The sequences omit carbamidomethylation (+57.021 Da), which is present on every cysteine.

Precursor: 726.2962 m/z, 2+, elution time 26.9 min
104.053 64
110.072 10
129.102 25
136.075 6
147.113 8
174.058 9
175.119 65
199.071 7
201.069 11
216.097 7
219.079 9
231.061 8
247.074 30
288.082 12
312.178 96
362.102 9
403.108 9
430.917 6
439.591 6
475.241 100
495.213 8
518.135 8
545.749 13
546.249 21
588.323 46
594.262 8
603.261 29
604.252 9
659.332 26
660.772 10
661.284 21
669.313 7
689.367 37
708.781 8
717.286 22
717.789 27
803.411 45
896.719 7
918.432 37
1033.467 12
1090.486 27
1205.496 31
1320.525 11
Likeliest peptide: MDDGDDNTLYHR (99%)
Mods: none
Chemical formula: C58H86N18O24S
Theoretical neutral mass: 1450.5783 Da
Precursor error: -0.3 ppm
Explained intensity: 81%
Source protein: Syntaxin-16 (STX16, O14662)
Position in protein: 205-216
Peak annotations: 475.241: y_3, 312.178: y_2, 175.119: y_1, 104.053: M immonium, 588.323: y_4, 803.411: y_6, 918.432: y_7, 689.367: y_5, 1205.496: y_10, 247.074: b_2, 603.261: y_10^2, 1090.486: y_9, 717.789: precursor-NH3^2, 717.286: precursor-H2O^2, 545.749: y_9^2, 1033.467: y_8, 288.082: int. DDG, 1320.525: y_11, 660.772: y_11^2, 110.072: H immonium, 403.108: int. DDGD, 219.079: a_2, 362.102: b_3, 594.262: y_10-H2O^2, 231.061: int. DD, 216.097: int. NT, 136.075: Y immonium

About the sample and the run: Sampled organism(s): Homo sapiens. The sample: material: peripheral blood mononuclear cell nuclear extract; treatment: none (nuclear proteome); extract: nuclear extract, FASP digest; method: label-free, SAX fractionation; fraction: SAX pH 5. The fragmentation method was HCD.